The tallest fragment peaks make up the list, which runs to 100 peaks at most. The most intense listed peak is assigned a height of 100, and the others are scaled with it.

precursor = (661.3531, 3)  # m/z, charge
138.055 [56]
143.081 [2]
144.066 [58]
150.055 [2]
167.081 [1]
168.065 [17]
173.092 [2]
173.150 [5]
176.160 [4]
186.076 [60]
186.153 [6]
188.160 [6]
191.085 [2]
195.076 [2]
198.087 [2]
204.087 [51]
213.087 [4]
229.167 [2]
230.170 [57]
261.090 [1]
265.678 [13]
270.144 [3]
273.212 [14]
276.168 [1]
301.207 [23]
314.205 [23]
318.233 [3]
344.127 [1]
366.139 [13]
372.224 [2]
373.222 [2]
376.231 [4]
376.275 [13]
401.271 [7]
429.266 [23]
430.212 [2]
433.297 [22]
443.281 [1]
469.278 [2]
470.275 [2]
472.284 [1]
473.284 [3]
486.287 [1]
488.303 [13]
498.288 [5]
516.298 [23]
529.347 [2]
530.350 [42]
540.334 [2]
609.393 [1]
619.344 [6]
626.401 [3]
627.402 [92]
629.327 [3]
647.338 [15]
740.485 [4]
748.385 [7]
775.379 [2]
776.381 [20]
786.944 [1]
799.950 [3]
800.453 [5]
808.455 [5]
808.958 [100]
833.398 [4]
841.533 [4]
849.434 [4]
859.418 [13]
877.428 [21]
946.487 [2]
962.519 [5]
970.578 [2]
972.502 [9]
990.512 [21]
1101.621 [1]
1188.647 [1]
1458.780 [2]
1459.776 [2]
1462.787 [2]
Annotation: 376.275 = y1; 433.297 = y2; 530.350 = y3; 265.678 = y3^2; 627.402 = y4; 314.205 = y4^2; 740.485 = y5; 841.533 = y6; 970.578 = y7; 1101.621 = y8; 1188.647 = y9; 301.207 = b1; 429.266 = b2; 516.298 = b3; 647.338 = b4; 776.381 = b5; 877.428 = b6; 990.512 = b7; 609.393 = y4-18; 498.288 = b3-18; 629.327 = b4-18; 859.418 = b6-18; 972.502 = b7-18; 273.212 = a1; 401.271 = a2; 488.303 = a3; 619.344 = a4; 748.385 = a5; 849.434 = a6; 962.519 = a7; 138.055 = HexNAc fragment; 144.066 = HexNAc fragment; 168.065 = HexNAc-2H2O; 186.076 = HexNAc-H2O; 204.087 = HexNAc; 366.139 = HexHexNAc; 808.958 = Y0^2; 261.090 = ME internal; 230.170 = intact tag
Top hit: [TMT6plex]-AQSMETLPPGK[TMT6plex], carrying O-linked sugar of composition HexNAc1Hex1 (+365.132 Da) at an undetermined site 0.90

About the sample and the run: Species: Homo sapiens. The study asks which biological pathways depend on each of the three main O-glycan initiating enzymes (GalNAc-T1, T2, T3) in keratinocytes. Isogenic HaCaT knockout lines were compared with wild type using transcriptomics, phosphoproteomics and differential O-glycoproteomics. These runs are high pH fractions of one TMT10plex-labelled mix of wild type and knockout clones, enriched for O-glycopeptides by Jacalin lectin. Sample conditions: run type: fraction series; strain: HaCaT; material: keratinocyte cell line; extract: Jacalin lectin enriched desialylated O-glycopeptides; method: TMT10plex, Orbitrap Fusion, HCD/ETD; mixed conditions: wild type, GALNT1 knockout, GALNT2 knockout, GALNT3 knockout (three clones each); fraction: high pH fraction 4. Protein digestion was performed with trypsin.